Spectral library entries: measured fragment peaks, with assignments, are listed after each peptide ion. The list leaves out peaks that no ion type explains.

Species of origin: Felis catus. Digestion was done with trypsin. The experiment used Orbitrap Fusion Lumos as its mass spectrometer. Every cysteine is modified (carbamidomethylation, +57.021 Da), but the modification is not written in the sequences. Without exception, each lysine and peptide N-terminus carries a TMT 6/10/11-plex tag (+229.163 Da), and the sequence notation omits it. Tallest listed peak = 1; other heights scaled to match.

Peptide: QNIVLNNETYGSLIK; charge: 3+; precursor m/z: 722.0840
mz 136.0754, h 0.319, assignment Imm-Y
mz 226.0817, h 0.044, assignment internal-NE-H2O
mz 229.0925, h 0.055, assignment internal-NN
mz 230.1697, h 0.211, assignment intact tag
mz 237.1233, h 0.074, assignment internal-TY-CO
mz 244.0932, h 0.054, assignment internal-NE
mz 265.1177, h 0.056, assignment internal-TY
mz 358.2283, h 0.076, assignment b1
mz 376.2755, h 0.798, assignment y1
mz 472.2718, h 0.207, assignment b2
mz 489.3596, h 0.867, assignment y2
mz 557.3607, h 0.129, assignment a3
mz 585.3556, h 0.558, assignment b3
mz 602.4431, h 0.245, assignment y3
mz 684.4236, h 1.000, assignment b4
mz 689.4753, h 0.218, assignment y4
mz 728.4864, h 0.071, assignment y5-H2O
mz 746.4968, h 0.715, assignment y5
mz 797.5076, h 0.536, assignment b5
mz 909.5591, h 0.305, assignment y6
mz 911.5500, h 0.363, assignment b6
mz 1010.6074, h 0.170, assignment y7
mz 1025.5941, h 0.102, assignment b7
mz 1154.6343, h 0.128, assignment b8
mz 1237.6714, h 0.134, assignment b9-H2O
mz 1255.6844, h 0.091, assignment b9
Chance of being right: 0.99

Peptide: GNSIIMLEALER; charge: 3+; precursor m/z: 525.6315
mz 102.0548, h 0.161, assignment Imm-E
mz 104.0527, h 0.179, assignment Imm-M
mz 175.1185, h 0.194, assignment y1
mz 230.1702, h 0.373, assignment intact tag
mz 401.2333, h 0.080, assignment b2
mz 417.2480, h 0.113, assignment y3
mz 460.2719, h 0.145, assignment a3
mz 470.2553, h 0.106, assignment b3-H2O
mz 488.2694, h 0.751, assignment b3
mz 573.3564, h 0.302, assignment a4
mz 601.3506, h 1.000, assignment b4
mz 617.3257, h 0.596, assignment y5
mz 714.4356, h 0.657, assignment b5
mz 730.4094, h 0.684, assignment y6
mz 817.4828, h 0.064, assignment a6
mz 845.4745, h 0.265, assignment b6
mz 861.4494, h 0.689, assignment y7
mz 974.5325, h 0.335, assignment y8
Chance of being right: 0.99

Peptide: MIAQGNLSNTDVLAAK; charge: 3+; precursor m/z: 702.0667
mz 202.0822, h 0.073, assignment internal-SN
mz 216.0972, h 0.109, assignment internal-NT
mz 217.0819, h 0.051, assignment internal-TD
mz 230.1698, h 0.237, assignment intact tag
mz 313.1138, h 0.049, assignment internal-NTD-H2O
mz 331.1240, h 0.057, assignment internal-NTD
mz 361.2103, h 0.131, assignment b1
mz 376.2753, h 0.539, assignment y1
mz 418.1568, h 0.074, assignment internal-SNTD
mz 446.3017, h 0.046, assignment a2
mz 447.3126, h 0.871, assignment y2
mz 474.2943, h 0.264, assignment b2
mz 518.3495, h 1.000, assignment y3
mz 545.3314, h 0.386, assignment b3
mz 631.4332, h 0.812, assignment y4
mz 645.3972, h 0.044, assignment a4
mz 673.3898, h 0.378, assignment b4
mz 730.4113, h 0.238, assignment b5
mz 730.5012, h 0.186, assignment y5
mz 816.4616, h 0.084, assignment a6
mz 827.4285, h 0.048, assignment b6-NH3
mz 844.4536, h 0.912, assignment b6
mz 845.5309, h 0.166, assignment y6
mz 929.5425, h 0.088, assignment y7-NH3
mz 946.5733, h 0.065, assignment y7
mz 957.5377, h 0.515, assignment b7
mz 1026.5547, h 0.051, assignment b8-H2O
mz 1027.5430, h 0.045, assignment b8-NH3
mz 1044.5703, h 0.318, assignment b8
mz 1060.6190, h 0.054, assignment y8
mz 1158.6150, h 0.082, assignment b9
mz 1374.6864, h 0.114, assignment b11
Chance of being right: 0.99

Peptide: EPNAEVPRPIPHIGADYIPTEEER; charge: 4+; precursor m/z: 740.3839
mz 110.0706, h 0.079, assignment Imm-H
mz 136.0749, h 0.060, assignment Imm-Y
mz 175.1180, h 0.144, assignment y1
mz 230.1691, h 0.246, assignment intact tag
mz 235.1181, h 0.041, assignment internal-PH
mz 304.1607, h 0.076, assignment y2
mz 357.1762, h 0.052, assignment internal-IGAD
mz 359.2113, h 0.121, assignment b1
mz 380.6760, h 0.070, assignment y6²⁺
mz 433.2016, h 0.060, assignment y3
mz 522.9561, h 0.153, assignment b12³⁺
mz 561.8087, h 0.066, assignment b8²⁺
mz 579.6606, h 0.060, assignment b14³⁺
mz 603.3382, h 0.087, assignment b15³⁺
mz 641.3423, h 0.069, assignment b4
mz 641.6797, h 0.745, assignment b16³⁺
mz 663.2922, h 0.096, assignment y5
mz 666.8759, h 1.000, assignment b10²⁺
mz 696.0344, h 0.069, assignment b17³⁺
mz 715.4023, h 0.104, assignment b11²⁺
mz 742.3331, h 0.039, assignment y6-H2O
mz 743.3208, h 0.066, assignment y6-NH3
mz 760.3447, h 0.949, assignment y6
mz 765.3596, h 0.051, assignment y13²⁺
mz 770.3856, h 0.186, assignment b5
mz 783.9309, h 0.719, assignment b12²⁺
mz 869.4583, h 0.056, assignment b6
mz 873.4247, h 0.126, assignment y7
mz 962.0153, h 0.163, assignment b16²⁺
mz 1036.4938, h 0.172, assignment y8
mz 1043.5446, h 0.096, assignment b17²⁺
mz 1151.5162, h 0.084, assignment y9
mz 1279.5751, h 0.279, assignment y11
mz 1392.6558, h 0.038, assignment y12
Chance of being right: 0.99